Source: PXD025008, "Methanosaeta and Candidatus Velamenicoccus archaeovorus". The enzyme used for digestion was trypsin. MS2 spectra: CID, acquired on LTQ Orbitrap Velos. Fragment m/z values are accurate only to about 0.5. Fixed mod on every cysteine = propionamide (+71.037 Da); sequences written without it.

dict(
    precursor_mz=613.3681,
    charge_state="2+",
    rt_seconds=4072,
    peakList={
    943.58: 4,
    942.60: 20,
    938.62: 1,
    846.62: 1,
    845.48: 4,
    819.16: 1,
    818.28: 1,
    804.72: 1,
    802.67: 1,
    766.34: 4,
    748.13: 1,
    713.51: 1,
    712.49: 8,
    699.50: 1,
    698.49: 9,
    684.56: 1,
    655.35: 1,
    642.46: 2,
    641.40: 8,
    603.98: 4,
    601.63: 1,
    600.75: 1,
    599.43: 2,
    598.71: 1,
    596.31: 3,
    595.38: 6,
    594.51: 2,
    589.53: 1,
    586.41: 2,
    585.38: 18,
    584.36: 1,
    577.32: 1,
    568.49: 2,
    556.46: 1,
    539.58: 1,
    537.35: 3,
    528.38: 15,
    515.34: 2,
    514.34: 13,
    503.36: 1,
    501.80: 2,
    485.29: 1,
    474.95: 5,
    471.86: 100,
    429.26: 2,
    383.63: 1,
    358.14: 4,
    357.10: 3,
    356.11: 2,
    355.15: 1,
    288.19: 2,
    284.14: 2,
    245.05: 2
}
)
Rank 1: LGLPFIAPELR
Confidence in the match: 0.99
Molecular formula: C59H96N14O14
Calculated monoisotopic mass: 1224.7230 Da
Matched intensity: 75%
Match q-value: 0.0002
Interpreted peaks: {"288.19": "y2", "514.34": "y4", "585.38": "y5", "698.49": "y6", "845.48": "y7", "942.60": "y8", "471.86": "y8(2+)", "528.38": "b5", "641.40": "b6", "712.49": "b7", "568.49": "y5-NH3", "515.34": "y4 M+1", "586.41": "y5 M+1", "642.46": "b6 M+1", "699.50": "y6 M+1", "713.51": "b7 M+1", "846.62": "y7 M+1", "943.58": "y8 M+1"}